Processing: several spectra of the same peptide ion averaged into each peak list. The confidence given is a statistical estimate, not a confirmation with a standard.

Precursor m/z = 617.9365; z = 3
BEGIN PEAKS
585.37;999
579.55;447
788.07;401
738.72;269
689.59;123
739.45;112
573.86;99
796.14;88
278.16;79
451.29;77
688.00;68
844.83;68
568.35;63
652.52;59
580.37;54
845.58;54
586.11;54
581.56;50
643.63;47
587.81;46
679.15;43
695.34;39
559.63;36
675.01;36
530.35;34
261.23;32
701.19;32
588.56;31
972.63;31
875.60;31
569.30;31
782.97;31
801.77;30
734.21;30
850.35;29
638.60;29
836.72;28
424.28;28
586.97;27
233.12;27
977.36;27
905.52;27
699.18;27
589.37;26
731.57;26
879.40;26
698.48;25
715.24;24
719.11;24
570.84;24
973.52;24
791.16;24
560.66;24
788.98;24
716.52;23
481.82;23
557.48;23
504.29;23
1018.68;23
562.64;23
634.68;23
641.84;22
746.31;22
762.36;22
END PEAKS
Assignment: YNVTHFLS(+79.97)DDEYIR - 99%
Molecular formula: C80H115N20O29P | Intensity explained: 62% | Order taken from the database: Y1-N2, T4-F6, S8-D9, D10-E11, Y12-R14
Peak annotations: 585.37 [precursor-98^3+], 579.55 [b9^2+], 788.07 [y12^2+], 738.72 [y11^2+], 689.59 [y11-98^2+], 796.14 [y13-98^2+], 278.16 [b2], 451.29 [y3], 652.52 [b11-98^2+], 587.81 [b10-98^2+], 695.34 [y5], 530.35 [b9-98^2+], 875.60 [b7], 977.36 [y7], 879.40 [y7-98], 762.36 [b6]

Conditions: Sample species: Plasmodium falciparum. Fragmentation type: CID. MS2 resolution: low (0.5 m/z tolerance).